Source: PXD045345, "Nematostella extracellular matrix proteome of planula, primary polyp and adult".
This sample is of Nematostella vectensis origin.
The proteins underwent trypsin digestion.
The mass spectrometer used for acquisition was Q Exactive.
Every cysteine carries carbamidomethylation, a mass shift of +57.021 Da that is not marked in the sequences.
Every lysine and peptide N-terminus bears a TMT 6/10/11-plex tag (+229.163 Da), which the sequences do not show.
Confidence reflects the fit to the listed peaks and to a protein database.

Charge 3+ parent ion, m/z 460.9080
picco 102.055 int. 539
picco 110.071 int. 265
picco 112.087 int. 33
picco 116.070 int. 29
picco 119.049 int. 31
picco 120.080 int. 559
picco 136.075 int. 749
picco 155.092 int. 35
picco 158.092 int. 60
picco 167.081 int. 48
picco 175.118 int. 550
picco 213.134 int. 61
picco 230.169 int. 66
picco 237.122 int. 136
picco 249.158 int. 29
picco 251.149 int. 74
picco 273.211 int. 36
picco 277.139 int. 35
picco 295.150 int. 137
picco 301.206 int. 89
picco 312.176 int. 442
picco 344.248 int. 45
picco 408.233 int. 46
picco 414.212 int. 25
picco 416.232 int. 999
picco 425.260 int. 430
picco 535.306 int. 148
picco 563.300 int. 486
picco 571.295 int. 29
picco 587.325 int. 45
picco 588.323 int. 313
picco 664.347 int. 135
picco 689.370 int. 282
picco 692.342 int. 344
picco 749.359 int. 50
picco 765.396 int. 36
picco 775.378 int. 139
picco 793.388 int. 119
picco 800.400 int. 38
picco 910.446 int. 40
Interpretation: ADFETYLHR
Posterior probability: 0.99
Modified residues: only the fixed ones | Calculated monoisotopic mass: 1379.7037 Da | Error: -1.1 ppm | Bonds covered: 8 of 8 | From protein: RNA helicase (NEMVEDRAFT_v1g89179, A7RPJ2) | Observed mass: 1379.702 Da | Order not fixed by the main ion series: none
Assignments:
  102.055 Imm-E
  110.071 Imm-H
  112.087 Imm-R-NH3
  120.080 Imm-F
  136.075 Imm-Y
  158.092 y1-NH3
  175.118 y1
  213.134 y3^2
  230.169 tag ion
  251.149 int LH
  273.211 a1
  295.150 y2-NH3
  301.206 b1
  312.176 y2
  408.233 y3-NH3
  414.212 int YLH
  416.232 b2
  425.260 y3
  535.306 a3
  563.300 b3
  571.295 y4-NH3
  588.323 y4
  664.347 a4
  689.370 y5
  692.342 b4
  765.396 a5
  775.378 b5-H2O
  793.388 b5
  800.400 y6-H2O